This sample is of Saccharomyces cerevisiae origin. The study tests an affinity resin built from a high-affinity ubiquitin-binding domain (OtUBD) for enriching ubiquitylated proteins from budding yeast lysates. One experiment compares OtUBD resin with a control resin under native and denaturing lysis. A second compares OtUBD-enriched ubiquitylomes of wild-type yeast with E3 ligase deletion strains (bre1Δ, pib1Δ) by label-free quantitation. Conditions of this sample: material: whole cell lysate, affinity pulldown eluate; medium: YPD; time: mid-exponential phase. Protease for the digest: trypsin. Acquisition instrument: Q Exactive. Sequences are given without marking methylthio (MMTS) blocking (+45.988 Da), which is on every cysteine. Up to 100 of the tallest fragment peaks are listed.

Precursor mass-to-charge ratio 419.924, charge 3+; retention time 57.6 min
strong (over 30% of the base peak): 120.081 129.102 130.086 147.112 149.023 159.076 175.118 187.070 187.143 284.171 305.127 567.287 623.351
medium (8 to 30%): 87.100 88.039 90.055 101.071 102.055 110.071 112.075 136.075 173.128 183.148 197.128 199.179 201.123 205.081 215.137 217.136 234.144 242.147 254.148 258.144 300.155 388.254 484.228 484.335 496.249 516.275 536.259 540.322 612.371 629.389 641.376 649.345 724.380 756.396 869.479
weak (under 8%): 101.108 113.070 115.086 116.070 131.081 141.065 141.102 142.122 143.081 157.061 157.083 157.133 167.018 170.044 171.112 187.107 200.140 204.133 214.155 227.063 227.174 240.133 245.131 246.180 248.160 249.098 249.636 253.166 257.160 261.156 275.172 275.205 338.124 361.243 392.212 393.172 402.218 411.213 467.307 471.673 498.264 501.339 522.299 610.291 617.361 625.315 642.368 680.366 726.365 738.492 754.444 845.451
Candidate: KASQTLQIIQK, 99%
Matched intensity: 23%
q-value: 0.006
Species: Saccharomyces cerevisiae
Order not fixed by the main ion series: K1-A2, S3-T5
Matched peaks:
- Q immonium, 101.07
- a1, 101.11
- y1-H2O, 129.10
- y1-NH3, 130.09
- y1, 147.11
- b2, 200.14
- b5-H2O^2, 249.64
- y2-H2O, 257.16
- y2-NH3, 258.14
- y2, 275.17
- y3, 388.25
- b5-H2O, 498.26
- y4, 501.34
- b5, 516.28
- y5-NH3, 612.37
- y5, 629.39